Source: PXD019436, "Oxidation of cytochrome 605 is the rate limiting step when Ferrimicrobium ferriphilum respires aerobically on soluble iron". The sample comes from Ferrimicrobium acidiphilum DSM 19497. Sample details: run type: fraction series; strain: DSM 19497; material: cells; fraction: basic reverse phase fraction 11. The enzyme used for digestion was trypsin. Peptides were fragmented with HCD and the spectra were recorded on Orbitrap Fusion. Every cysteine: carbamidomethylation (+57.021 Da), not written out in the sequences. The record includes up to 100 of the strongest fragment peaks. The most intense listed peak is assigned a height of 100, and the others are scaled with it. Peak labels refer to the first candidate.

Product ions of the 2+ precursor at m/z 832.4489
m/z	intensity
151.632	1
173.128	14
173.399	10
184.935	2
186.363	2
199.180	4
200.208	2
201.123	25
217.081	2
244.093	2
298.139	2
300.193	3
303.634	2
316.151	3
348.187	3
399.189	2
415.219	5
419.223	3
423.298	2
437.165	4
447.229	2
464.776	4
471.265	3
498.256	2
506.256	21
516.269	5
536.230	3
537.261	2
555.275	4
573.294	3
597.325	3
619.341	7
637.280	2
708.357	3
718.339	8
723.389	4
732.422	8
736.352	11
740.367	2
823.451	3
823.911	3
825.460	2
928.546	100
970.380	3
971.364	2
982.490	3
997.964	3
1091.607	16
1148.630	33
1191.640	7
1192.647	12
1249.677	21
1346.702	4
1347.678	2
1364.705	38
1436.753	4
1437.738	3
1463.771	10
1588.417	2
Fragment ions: 928.546 = y9, 1364.705 = y13, 1148.630 = y11, 201.123 = b2, 506.256 = y5, 1249.677 = y12, 1091.607 = y10, 173.128 = a2, 736.352 = b7, 1463.771 = y14, 732.422 = y7, 718.339 = b7-H2O, 619.341 = y6, 415.219 = b4, 516.269 = b5, 1346.702 = y13-H2O, 464.776 = y9^2+, 437.165 = DTGY internal, 723.389 = y14-H2O^2+, 555.275 = b6-H2O, 419.223 = y4, 823.451 = precursor-H2O^2+, 300.193 = b3, 316.151 = VDT internal, 708.357 = a7, 348.187 = y3, 1347.678 = y13-NH3, 423.298 = PVLI internal, 498.256 = b5-H2O, 298.139 = VDT-H2O internal, 217.081 = DT internal
Likeliest peptide: SLVDTGYPVLISASNK [very high, 99%]
Modified residues: none; Formula: C74H122N18O25; Calculated monoisotopic mass: 1662.8829 Da; Explained intensity: 80%; Cleavages seen: 11 of 15; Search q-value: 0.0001; From protein: Dihydropteroate synthase (folP2, A0A0D8FU35); Residues: 206-221; Organism: Ferrimicrobium acidiphilum; Order not shown by the fragments: S1-L2, P8-V9, S14-K16